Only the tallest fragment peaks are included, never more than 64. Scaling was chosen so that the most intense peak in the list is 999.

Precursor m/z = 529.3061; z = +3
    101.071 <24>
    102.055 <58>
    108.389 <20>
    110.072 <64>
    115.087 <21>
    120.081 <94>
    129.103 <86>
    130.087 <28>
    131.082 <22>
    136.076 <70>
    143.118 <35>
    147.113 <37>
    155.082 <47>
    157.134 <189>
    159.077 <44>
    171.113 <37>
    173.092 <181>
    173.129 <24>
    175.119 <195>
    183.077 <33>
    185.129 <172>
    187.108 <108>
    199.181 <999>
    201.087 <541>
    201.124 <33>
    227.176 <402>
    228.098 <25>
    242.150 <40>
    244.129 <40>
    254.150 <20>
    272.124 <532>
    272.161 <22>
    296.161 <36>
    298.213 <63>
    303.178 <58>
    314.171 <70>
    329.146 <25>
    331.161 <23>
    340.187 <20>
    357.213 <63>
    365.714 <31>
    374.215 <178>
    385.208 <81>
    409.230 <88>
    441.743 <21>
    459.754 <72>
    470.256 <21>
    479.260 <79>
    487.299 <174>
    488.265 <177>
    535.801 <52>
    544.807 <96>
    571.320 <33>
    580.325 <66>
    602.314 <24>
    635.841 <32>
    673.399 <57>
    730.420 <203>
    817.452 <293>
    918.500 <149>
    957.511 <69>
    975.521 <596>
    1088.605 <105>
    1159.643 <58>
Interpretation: LLAEALGTSGK[Carboxymethyl]IAQR, 0.75
Observed mass: 1584.896 Da
Annotation: 101.071 (Q immonium), 102.055 (E immonium), 131.082 (internal GT-CO), 143.118 (internal LG-CO), 157.134 (internal LA-CO), 159.077 (internal GT), 171.113 (internal LG), 173.092 (internal AE-CO), 175.119 (y1), 183.077 (internal AE-H2O), 185.129 (internal LA), 199.181 (a2), 201.087 (internal AE), 227.176 (b2), 242.150 (internal ALG), 244.129 (internal GK[Carboxymethyl]), 254.150 (internal LGT-H2O), 272.124 (internal AEA), 272.161 (internal LGT), 296.161 (internal LAE-H2O), 298.213 (b3), 303.178 (y2), 314.171 (internal LAE), 331.161 (internal SGK[Carboxymethyl]), 357.213 (internal GK[Carboxymethyl]I), 365.714 (y6++), 374.215 (y3), 385.208 (internal LAEA), 409.230 (y7++), 459.754 (y8++), 479.260 (y9-H2O++), 487.299 (y4), 488.265 (y9++), 535.801 (y10-H2O++), 544.807 (y10++), 571.320 (y11-H2O++), 580.325 (y11++), 635.841 (y12-H2O++), 673.399 (y5), 730.420 (y6), 817.452 (y7), 918.500 (y8), 957.511 (y9-H2O), 975.521 (y9), 1088.605 (y10), 1159.643 (y11)

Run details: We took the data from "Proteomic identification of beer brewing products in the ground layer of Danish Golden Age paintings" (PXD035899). Digested with trypsin. The mass spectrometer used was Q Exactive HF, with HCD as the fragmentation method.